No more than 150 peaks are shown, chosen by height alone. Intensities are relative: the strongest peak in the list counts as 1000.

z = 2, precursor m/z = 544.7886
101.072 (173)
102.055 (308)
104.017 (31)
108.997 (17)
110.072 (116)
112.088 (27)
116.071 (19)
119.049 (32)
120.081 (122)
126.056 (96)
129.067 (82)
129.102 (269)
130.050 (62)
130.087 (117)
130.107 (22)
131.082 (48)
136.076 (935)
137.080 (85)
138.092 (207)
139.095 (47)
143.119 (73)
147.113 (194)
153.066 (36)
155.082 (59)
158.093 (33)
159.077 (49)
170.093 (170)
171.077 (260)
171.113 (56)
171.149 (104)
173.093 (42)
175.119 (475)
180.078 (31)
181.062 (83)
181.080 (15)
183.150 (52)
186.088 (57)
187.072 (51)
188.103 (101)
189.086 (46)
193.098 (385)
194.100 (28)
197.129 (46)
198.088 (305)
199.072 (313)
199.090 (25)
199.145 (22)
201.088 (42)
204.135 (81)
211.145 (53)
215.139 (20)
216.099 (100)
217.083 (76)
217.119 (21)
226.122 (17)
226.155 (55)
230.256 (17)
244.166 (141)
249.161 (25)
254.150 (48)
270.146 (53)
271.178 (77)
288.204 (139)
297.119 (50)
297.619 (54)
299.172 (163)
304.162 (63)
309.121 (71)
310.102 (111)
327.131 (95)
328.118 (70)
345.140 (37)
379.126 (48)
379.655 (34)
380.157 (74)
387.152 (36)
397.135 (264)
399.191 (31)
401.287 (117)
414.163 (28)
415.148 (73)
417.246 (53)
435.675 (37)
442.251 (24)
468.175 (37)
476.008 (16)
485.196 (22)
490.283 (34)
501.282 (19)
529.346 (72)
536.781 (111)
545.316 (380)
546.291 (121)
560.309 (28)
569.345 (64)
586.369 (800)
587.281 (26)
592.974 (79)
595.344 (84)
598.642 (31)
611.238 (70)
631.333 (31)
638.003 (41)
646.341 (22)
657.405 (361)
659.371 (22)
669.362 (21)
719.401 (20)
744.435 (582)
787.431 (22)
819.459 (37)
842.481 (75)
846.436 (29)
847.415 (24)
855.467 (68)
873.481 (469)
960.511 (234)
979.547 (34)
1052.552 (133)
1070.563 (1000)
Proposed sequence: QSESAGQLLR
ID confidence: near certain, 99%
Modifications: none; Molecular formula: C44H77N15O17; Calculated monoisotopic mass: 1087.5622 Da; Precursor mass error: +0.4 ppm; Observed mass: 1087.563 Da; Order not fixed by the main ion series: none
Interpreted peaks:
- a1, 101.072
- imm. E, 102.055
- imm. R-NH3, 112.088
- y1-NH3, 158.093
- y1, 175.119
- a2, 188.103
- b2-H2O, 198.088
- b2-NH3, 199.072
- b2-H2O iso1, 199.090
- b2, 216.099
- y2-NH3, 271.178
- y2, 288.204
- int GQL, 299.172
- b3-H2O, 327.131
- b3-NH3, 328.118
- b3, 345.140
- y3, 401.287
- b4-H2O, 414.163
- b4-NH3, 415.148
- b5-H2O, 485.196
- y4, 529.346
- y5-NH3, 569.345
- y5, 586.369
- y6, 657.405
- y7, 744.435
- y8-H2O, 855.467
- y8, 873.481
- y9, 960.511

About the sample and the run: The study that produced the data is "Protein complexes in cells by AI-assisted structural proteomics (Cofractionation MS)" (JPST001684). The sample material stems from Bacillus subtilis subsp. subtilis str. 168. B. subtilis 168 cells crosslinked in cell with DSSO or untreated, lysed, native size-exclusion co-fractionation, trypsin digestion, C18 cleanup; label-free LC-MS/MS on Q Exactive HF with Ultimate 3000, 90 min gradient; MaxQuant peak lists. Experimental condition: strain: 168. Proteins were subjected to digestion with trypsin.